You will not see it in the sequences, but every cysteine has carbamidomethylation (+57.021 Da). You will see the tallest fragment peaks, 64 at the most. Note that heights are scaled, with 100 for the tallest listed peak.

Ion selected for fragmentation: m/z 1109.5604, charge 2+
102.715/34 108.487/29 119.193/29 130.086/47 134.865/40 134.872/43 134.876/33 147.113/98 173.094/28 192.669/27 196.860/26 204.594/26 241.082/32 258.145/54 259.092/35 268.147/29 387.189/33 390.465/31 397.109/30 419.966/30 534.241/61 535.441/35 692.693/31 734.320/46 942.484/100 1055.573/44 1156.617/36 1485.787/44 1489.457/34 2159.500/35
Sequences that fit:
* LLEERVSDLTTNLAEEEEK (probable)
Chemical formula: C93H156N24O38 | Monoisotopic mass: 2217.1012 Da | Mass error: +2.3 ppm | Explained intensity: 49% | Bonds covered: 6 of 18 | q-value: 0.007 | From protein: Myosin-11 (Myh11, O08638) | Residues: 1003-1021 | Observed mass: 2217.106 Da | Residues the ladder does not order: L1-D8, T11-L13, A14-E15
Annotation:
ion	m/z
y1-NH3	130.086
y1	147.113
int(EE-H2O)	241.082
y2-H2O	258.145
int(EE)	259.092
y3-H2O	387.189
y4	534.241
y6	734.320
b8	942.484
b9	1055.573
b10	1156.617

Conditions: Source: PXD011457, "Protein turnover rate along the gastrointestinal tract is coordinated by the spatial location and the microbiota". In terms of species, the sample is from Mus musculus. Experimental condition: treatment: germ-free. For digestion, trypsin was used. Which fragmentation method? HCD.